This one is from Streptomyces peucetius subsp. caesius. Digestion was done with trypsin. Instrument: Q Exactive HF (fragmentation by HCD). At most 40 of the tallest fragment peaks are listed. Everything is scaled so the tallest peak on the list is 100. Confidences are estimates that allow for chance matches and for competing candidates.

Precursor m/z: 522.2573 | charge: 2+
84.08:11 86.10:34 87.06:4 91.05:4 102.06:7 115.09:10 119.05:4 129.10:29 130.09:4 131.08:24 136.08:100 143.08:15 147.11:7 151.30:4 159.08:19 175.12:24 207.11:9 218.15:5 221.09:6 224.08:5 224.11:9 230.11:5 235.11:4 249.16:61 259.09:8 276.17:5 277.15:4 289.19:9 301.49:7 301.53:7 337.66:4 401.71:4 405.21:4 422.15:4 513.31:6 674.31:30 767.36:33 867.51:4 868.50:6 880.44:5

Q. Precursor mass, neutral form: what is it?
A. Neutral mass = 2 × (m/z − 1.00728) = 1042.500 Da.

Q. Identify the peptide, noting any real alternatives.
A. YIGYEEAAK
Estimated probability: 0.99

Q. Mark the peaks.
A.
147.11: y1
218.15: y2
289.19: y3
767.36: y7
880.44: y8
277.15: b2
129.10: y1-H2O
130.09: y1-NH3
249.16: a2
115.09: internal-AA-CO
143.08: internal-AA
221.09: internal-GY
259.09: internal-EE
422.15: internal-YEE
84.08: immonium K-NH3
86.10: immonium L/I
102.06: immonium E
136.08: immonium Y

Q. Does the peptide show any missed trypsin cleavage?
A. Zero missed sites.